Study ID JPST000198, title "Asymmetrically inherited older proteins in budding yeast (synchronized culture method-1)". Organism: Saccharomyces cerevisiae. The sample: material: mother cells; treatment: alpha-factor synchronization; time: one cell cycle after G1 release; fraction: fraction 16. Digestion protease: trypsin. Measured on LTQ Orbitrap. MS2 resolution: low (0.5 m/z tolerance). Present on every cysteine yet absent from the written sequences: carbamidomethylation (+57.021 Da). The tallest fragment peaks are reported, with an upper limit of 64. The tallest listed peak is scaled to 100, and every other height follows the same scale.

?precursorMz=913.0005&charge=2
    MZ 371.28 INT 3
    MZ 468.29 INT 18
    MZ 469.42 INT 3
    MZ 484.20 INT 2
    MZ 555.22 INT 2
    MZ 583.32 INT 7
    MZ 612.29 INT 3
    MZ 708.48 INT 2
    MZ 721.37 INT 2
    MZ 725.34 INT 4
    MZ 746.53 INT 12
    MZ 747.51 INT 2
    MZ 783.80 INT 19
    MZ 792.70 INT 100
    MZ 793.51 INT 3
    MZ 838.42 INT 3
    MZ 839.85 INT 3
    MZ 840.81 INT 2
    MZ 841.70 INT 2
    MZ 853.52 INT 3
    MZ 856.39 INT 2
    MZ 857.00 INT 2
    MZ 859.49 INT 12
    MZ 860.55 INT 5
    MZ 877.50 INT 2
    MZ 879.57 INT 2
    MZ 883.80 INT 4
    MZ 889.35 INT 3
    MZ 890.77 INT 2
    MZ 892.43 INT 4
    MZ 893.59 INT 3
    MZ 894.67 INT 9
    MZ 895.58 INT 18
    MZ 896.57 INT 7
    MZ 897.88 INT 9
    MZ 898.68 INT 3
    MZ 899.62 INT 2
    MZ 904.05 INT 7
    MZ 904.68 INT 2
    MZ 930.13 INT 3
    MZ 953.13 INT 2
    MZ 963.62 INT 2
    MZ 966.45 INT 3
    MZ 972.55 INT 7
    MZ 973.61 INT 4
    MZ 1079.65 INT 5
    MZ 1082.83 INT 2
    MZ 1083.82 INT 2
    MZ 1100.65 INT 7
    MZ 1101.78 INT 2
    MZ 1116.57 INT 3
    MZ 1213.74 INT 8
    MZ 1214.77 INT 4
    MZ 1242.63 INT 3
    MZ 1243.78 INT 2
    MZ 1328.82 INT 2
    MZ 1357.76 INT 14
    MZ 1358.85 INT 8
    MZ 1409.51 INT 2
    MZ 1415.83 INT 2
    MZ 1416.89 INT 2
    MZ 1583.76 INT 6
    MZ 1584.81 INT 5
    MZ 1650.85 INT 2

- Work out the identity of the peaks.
  y(4) 468.29
y(5) 583.32
y(6) 746.53
y(7) 859.49
y(8) 972.55
y(9) 1100.65
y(10) 1213.74
y(11) 1328.82
y(14) 1583.76
y(14)²⁺ 792.70
y(15)²⁺ 856.39
b(6) 612.29
b(7) 725.34
b(8) 853.52
b(9) 966.45
b(10) 1079.65
b(11) 1242.63
b(12) 1357.76
b(15) 1650.85
y(14)-H2O²⁺ or y(14)-NH3²⁺ 783.80
p-H2O²⁺ 904.05
y(6) M+1 747.51
y(7) M+1 860.55
y(8) M+1 973.61
y(9) M+1 1101.78
b(11) M+1 1243.78
b(12) M+1 1358.85
y(14) M+1 1584.81

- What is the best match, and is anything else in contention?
  LKPASDIQILYDHGVR
Estimated probability: 0.99